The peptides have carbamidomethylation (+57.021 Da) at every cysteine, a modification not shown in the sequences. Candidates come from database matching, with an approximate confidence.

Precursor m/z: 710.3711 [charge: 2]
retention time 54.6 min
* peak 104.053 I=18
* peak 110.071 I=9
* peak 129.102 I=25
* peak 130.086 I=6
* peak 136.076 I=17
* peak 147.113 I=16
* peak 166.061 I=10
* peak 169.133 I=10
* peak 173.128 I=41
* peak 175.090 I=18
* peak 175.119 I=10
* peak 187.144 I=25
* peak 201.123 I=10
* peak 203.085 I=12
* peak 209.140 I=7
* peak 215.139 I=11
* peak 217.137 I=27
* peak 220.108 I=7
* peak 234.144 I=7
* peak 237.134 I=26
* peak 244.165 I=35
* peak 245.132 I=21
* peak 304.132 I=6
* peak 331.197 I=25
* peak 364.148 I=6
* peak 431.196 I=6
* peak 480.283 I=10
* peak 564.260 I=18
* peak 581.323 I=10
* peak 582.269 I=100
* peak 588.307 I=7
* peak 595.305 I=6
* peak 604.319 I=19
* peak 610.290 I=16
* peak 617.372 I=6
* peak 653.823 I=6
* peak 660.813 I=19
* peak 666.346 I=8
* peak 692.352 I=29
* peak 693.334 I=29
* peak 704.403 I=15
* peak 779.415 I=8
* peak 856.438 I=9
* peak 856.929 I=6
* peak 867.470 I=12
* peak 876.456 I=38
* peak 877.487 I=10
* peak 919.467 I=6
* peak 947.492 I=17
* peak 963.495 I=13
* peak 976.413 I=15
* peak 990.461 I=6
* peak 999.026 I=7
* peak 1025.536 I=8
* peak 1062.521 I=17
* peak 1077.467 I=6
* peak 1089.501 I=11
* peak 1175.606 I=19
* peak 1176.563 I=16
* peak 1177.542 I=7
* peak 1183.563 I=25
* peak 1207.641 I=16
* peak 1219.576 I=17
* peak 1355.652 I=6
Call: IMLDAPYTRPDK
Conf.: high
Precursor error: +3.4 ppm
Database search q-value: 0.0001
Neutral mass: 1418.728 Da
Stretches of unproven order: P6-D11
Annotation: 104.053 = M immonium | 129.102 = y_1-18 | 130.086 = y_1-17 | 136.076 = Y immonium | 147.113 = y_1 | 217.137 = a_2 | 245.132 = b_2 | 431.196 = internal MLDA | 588.307 = y_10^2 | 653.823 = y_11^2 | 876.456 = y_7 | 947.492 = y_8 | 1062.521 = y_9 | 1175.606 = y_10
Likely co-fragmented peptide: MATIDKLTNDGTYSNLSKR [z=3] - 175.119 = y_1 | 203.085 = b_2 | 304.132 = b_3 | 617.372 = y_5 | 704.403 = y_6 | 867.470 = y_7 | 1025.536 = y_9 | 1355.652 = y_12

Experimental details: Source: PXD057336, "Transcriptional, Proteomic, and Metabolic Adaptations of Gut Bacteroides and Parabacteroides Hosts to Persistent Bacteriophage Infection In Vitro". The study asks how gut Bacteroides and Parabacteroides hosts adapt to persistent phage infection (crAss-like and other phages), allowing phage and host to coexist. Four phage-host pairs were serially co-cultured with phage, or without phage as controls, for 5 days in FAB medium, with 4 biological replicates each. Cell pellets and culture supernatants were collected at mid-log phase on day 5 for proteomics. The peptides result from digestion with trypsin. Data were collected with HCD fragmentation on Orbitrap Exploris 480.